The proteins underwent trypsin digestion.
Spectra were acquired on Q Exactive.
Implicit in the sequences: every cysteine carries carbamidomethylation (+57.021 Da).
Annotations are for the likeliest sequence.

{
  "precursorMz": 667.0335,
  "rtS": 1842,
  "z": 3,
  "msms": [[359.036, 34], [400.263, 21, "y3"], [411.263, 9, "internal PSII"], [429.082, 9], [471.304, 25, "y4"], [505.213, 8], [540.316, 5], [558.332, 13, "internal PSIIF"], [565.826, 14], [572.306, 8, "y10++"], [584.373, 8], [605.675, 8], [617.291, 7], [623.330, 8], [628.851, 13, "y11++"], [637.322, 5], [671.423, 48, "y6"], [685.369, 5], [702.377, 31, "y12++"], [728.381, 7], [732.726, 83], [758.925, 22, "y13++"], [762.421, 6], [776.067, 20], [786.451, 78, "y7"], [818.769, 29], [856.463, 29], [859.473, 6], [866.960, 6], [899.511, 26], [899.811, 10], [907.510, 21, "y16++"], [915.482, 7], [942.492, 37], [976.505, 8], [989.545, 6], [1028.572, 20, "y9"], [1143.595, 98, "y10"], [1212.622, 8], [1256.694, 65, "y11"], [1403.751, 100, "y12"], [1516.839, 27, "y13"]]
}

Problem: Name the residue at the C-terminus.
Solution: R = arginine.

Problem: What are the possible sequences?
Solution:
1. NAPSIIFIDEIDSIAPKR [near certain, 99%]

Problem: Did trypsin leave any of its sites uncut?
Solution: 1 missed, following K17.